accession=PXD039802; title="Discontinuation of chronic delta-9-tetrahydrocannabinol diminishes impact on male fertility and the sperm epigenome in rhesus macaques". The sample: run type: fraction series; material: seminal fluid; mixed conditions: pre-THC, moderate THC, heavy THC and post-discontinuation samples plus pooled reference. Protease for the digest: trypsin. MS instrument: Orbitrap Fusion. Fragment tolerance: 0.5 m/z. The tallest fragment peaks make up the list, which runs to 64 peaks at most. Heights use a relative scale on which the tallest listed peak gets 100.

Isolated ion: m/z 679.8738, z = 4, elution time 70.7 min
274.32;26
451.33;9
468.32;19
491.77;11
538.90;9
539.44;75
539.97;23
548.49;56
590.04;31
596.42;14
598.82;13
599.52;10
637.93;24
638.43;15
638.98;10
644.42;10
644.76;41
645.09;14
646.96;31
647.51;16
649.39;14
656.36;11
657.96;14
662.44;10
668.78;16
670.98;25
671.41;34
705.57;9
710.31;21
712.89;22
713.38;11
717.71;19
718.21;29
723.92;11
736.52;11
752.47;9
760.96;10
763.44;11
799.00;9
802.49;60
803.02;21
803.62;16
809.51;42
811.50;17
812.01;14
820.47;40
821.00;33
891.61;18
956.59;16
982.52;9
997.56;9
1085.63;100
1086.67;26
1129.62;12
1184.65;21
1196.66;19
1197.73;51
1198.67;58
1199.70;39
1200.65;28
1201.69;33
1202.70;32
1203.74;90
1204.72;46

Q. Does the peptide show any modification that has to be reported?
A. Yes, this peptide has a TMTpro tag on the N-terminus, a TMTpro tag on K14 and a TMTpro tag on K16.

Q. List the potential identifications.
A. (tmtpro)-SESQMDITDINTPK(tmtpro)PK(tmtpro) - 90%

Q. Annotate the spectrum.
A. y4++ 539.44, y2 548.49, b12++ 820.47, y6++ 646.96, y5++ or b8-H2O++ 590.04, b10++ 712.89, b8 1196.66, y9++ or b12-H2O++ 811.50, b8++ 598.82, b4 736.52, b9++ 656.36, y8++ or b11-H2O++ 760.96, b6 982.52, y1 451.33

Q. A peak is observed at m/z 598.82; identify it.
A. m/z 598.82 is identified as b8++, representing the first 8 residues (SESQMDIT), charge 2+.

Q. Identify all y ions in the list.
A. y1, y2, y4 and y6.

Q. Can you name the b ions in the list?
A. b4, b6, b8, b9, b10 and b12.